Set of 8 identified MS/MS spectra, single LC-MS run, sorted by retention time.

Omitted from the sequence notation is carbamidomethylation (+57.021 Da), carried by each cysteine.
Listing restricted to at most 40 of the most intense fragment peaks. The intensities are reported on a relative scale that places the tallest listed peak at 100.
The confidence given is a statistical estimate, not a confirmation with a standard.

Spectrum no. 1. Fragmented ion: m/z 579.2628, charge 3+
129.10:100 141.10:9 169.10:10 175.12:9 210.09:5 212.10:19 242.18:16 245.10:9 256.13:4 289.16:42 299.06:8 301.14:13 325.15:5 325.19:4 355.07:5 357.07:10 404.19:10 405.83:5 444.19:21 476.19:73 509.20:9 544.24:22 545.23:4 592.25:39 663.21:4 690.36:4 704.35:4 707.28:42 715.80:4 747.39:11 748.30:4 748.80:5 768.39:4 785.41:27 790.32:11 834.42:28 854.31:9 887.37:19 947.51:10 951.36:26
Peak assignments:
| m/z | ion |
|---|---|
| 175.12 | y1 |
| 289.16 | y2 |
| 404.19 | y3 |
| 592.25 | y5 |
| 707.28 | y6 |
| 854.31 | y7 |
| 951.36 | y8 |
| 476.19 | y8(2+) |
| 242.18 | b2 |
| 785.41 | b8 |
| 790.32 | y7-CH4SO |
| 887.37 | y8-CH4SO |
| 444.19 | y8-CH4SO(2+) |
| 768.39 | b8-NH3 |
| 715.80 | b14-NH3(2+) |
| 141.10 | internal PA-CO |
| 169.10 | internal PA |
| 212.10 | internal NP |
| 245.10 | internal PM(+15.99) |
| 256.13 | internal PAS |
| 544.24 | internal PASSSN |
| 663.21 | internal PM(+15.99)DGMD |
Peptide call: LKPASSSNPM(+15.99)DGMDNR [secure, 99%]
Modifications: oxidation on M10 | Formula: C68H114N22O27S2 | Precursor mass error: +0.0 ppm | Share of listed intensity explained: 65% | Protein: F-box only protein 42 (FBXO42, Q6P3S6)

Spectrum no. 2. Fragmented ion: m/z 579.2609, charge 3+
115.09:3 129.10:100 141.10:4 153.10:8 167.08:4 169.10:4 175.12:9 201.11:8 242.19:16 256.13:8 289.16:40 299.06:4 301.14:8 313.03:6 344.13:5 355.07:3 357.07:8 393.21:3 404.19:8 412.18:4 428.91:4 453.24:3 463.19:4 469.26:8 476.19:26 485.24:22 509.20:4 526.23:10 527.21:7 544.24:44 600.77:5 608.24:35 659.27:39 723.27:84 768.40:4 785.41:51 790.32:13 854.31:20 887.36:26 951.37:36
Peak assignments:
| m/z | ion |
|---|---|
| 175.12 | y1 |
| 289.16 | y2 |
| 404.19 | y3 |
| 608.24 | y5 |
| 723.27 | y6 |
| 854.31 | y7 |
| 951.37 | y8 |
| 476.19 | y8(2+) |
| 242.19 | b2 |
| 785.41 | b8 |
| 393.21 | b8(2+) |
| 659.27 | y6-CH4SO |
| 790.32 | y7-CH4SO |
| 768.40 | b8-NH3 |
| 141.10 | internal PA-CO |
| 169.10 | internal PA |
| 256.13 | internal PAS |
| 344.13 | internal PMD |
Peptide call: LKPASSSNPMDGM(+15.99)DNR [secure, 99%]
Modifications: oxidation on M13 | Formula: C68H114N22O27S2 | Precursor mass error: -3.3 ppm | Share of listed intensity explained: 58% | Protein: F-box only protein 42 (FBXO42, Q6P3S6)

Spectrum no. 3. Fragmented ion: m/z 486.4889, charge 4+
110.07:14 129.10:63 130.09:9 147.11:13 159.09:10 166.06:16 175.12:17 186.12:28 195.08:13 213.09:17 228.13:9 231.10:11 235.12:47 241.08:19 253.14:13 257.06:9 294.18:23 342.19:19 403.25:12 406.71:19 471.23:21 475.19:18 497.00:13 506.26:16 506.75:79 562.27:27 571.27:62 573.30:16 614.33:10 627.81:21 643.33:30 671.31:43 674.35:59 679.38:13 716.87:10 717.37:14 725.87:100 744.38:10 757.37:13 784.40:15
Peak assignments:
| m/z | ion |
|---|---|
| 175.12 | y1 |
| 342.19 | y5(2+) |
| 406.71 | y6(2+) |
| 471.23 | y7(2+) |
| 506.75 | y8(2+) |
| 571.27 | y9(2+) |
| 627.81 | y10(2+) |
| 725.87 | y12(2+) |
| 562.27 | y9-H2O(2+) |
| 716.87 | y12-H2O(2+) |
| 241.08 | b2-H2O |
| 475.19 | b4-H2O |
| 671.31 | b6-H2O |
| 784.40 | b7-H2O |
| 231.10 | a2 |
| 235.12 | internal PH |
| 110.07 | H immonium |
| 717.37 | y12-H2O(2+) iso1 |
Peptide call: EEPHPVLEAEETRHNR [secure, 99%]
Modifications: none | Formula: C81H127N27O29 | Precursor mass error: -1.4 ppm | Share of listed intensity explained: 57% | Protein: F-box only protein 42 (FBXO42, Q6P3S6)

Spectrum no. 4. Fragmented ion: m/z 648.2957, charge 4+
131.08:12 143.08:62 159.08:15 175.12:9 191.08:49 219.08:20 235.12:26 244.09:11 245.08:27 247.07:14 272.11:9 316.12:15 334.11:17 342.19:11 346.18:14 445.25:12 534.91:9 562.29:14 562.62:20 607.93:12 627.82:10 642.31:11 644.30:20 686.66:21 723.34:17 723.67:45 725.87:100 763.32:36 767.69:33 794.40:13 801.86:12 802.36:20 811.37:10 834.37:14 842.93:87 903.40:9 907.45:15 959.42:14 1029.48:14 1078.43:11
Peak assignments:
| m/z | ion |
|---|---|
| 175.12 | y1 |
| 342.19 | y5(2+) |
| 627.82 | y10(2+) |
| 725.87 | y12(2+) |
| 794.40 | y13(2+) |
| 842.93 | y14(2+) |
| 562.29 | y14(3+) |
| 907.45 | y15(2+) |
| 1029.48 | y17(2+) |
| 686.66 | y17(3+) |
| 767.69 | y19(3+) |
| 811.37 | y20(3+) |
| 159.08 | b2 |
| 272.11 | b3-H2O |
| 131.08 | a2 |
| 219.08 | internal MD-CO |
| 235.12 | internal PH |
| 244.09 | internal DQ |
| 245.08 | internal DE |
| 247.07 | internal MD |
Peptide call: GTMDQDEEPHPVLEAEETRHNR [probable, 90%]
Modifications: none | Formula: C105H164N34O41S | Precursor mass error: +0.9 ppm | Share of listed intensity explained: 53% | Protein: F-box only protein 42 (FBXO42, Q6P3S6)

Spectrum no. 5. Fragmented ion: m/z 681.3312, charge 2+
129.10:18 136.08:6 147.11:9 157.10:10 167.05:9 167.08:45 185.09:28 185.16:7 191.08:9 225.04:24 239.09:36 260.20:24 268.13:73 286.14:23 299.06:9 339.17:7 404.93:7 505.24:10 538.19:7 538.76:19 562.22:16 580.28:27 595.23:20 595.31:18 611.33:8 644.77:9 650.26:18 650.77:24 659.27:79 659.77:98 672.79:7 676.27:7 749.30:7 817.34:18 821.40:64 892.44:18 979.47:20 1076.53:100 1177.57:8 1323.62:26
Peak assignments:
| m/z | ion |
|---|---|
| 147.11 | y1 |
| 260.20 | y2 |
| 595.31 | y5 |
| 821.40 | y7 |
| 892.44 | y8 |
| 979.47 | y9 |
| 1076.53 | y10 |
| 538.76 | y10(2+) |
| 1177.57 | y11 |
| 185.09 | b2 |
| 286.14 | b3 |
| 129.10 | y1-H2O |
| 580.28 | y11-H2O(2+) |
| 167.08 | b2-H2O |
| 268.13 | b3-H2O |
| 157.10 | a2 |
| 562.22 | internal PEGYD |
| 136.08 | Y immonium |
Peptide call: PSTPSAPEGYDLK [secure, 99%]
Modifications: none | Formula: C60H92N14O22 | Precursor mass error: -2.4 ppm | Share of listed intensity explained: 54% | Protein: F-box only protein 42 (FBXO42, Q6P3S6)

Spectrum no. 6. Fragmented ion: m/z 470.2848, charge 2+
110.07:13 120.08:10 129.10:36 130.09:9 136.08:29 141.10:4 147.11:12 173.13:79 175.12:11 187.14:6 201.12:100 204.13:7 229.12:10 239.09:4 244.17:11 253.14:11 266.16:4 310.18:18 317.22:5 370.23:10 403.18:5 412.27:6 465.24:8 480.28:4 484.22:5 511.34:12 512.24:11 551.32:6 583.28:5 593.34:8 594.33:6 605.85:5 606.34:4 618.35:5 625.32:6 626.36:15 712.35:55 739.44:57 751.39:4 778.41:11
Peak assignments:
| m/z | ion |
|---|---|
| 147.11 | y1 |
| 412.27 | y3 |
| 511.34 | y4 |
| 626.36 | y5 |
| 739.44 | y6 |
| 370.23 | y6(2+) |
| 201.12 | b2 |
| 129.10 | y1-H2O |
| 130.09 | y1-NH3 |
| 173.13 | a2 |
| 229.12 | internal LD |
| 266.16 | internal HK |
| 465.24 | internal LDVH |
| 110.07 | H immonium |
Peptide call: TVLDVHKK [secure, 99%]
Modifications: none | Formula: C42H74N12O12 | Precursor mass error: +0.1 ppm | Share of listed intensity explained: 59% | Protein: Cullin-1 (CUL1, Q13616)

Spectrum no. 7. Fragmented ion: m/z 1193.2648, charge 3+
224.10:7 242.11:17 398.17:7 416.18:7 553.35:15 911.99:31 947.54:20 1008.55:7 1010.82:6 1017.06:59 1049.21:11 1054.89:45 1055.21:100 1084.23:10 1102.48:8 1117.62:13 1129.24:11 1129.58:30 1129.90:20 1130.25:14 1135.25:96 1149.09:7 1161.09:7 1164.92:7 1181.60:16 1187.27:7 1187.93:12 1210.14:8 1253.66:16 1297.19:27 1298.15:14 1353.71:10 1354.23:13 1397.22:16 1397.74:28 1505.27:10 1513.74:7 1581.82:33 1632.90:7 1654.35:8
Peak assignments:
| m/z | ion |
|---|---|
| 553.35 | y5 |
| 947.54 | y9 |
| 911.99 | y18(2+) |
| 1017.06 | y20(2+) |
| 1210.14 | y24(2+) |
| 1253.66 | y25(2+) |
| 1297.19 | y26(2+) |
| 1353.71 | y27(2+) |
| 1397.22 | y28(2+) |
| 1581.82 | y32(2+) |
| 1135.25 | y35(3+) |
| 416.18 | b5 |
| 1397.74 | y14-H2O |
| 1008.55 | y20-NH3(2+) |
| 398.17 | b5-H2O |
| 1187.27 | precursor-H2O(3+) |
| 224.10 | internal SPG-H2O |
| 242.11 | internal SPG |
Peptide call: SSPGSPGSQSLSSGETVPIPRPGPAQGDGHSLPPIAR [probable, 90%]
Modifications: none | Formula: C152H245N47O53 | Precursor mass error: -5.5 ppm | Share of listed intensity explained: 52% | Protein: F-box only protein 42 (FBXO42, Q6P3S6)

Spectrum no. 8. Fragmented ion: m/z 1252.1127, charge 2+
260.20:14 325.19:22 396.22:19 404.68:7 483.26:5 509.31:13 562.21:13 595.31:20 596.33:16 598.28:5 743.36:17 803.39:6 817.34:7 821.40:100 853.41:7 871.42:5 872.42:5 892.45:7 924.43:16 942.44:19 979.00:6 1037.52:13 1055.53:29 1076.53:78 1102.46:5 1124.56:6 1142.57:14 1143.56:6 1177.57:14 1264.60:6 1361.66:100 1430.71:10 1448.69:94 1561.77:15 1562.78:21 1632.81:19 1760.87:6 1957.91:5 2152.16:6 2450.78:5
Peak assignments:
| m/z | ion |
|---|---|
| 260.20 | y2 |
| 595.31 | y5 |
| 821.40 | y7 |
| 892.45 | y8 |
| 1076.53 | y10 |
| 1177.57 | y11 |
| 1264.60 | y12 |
| 1361.66 | y13 |
| 1448.69 | y14 |
| 1561.77 | y15 |
| 1632.81 | y16 |
| 1760.87 | y17 |
| 979.00 | y19(2+) |
| 743.36 | b8 |
| 871.42 | b9 |
| 942.44 | b10 |
| 1055.53 | b11 |
| 1142.57 | b12 |
| 803.39 | y7-H2O |
| 872.42 | y17-NH3(2+) |
| 853.41 | b9-H2O |
| 924.43 | b10-H2O |
| 1037.52 | b11-H2O |
| 1124.56 | b12-H2O |
| 325.19 | internal PVQ |
| 396.22 | internal PVQA |
| 509.31 | internal PVQAI |
| 562.21 | internal PEGYD |
| 1562.78 | y15 iso1 |
Peptide call: GSSLDSPVQAISPSTPSAPEGYDLK [secure, 99%]
Modifications: none | Formula: C108H171N27O41 | Precursor mass error: -0.7 ppm | Share of listed intensity explained: 90% | Protein: F-box only protein 42 (FBXO42, Q6P3S6)

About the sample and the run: The sample originates from Homo sapiens. The spectra were recorded with HCD fragmentation.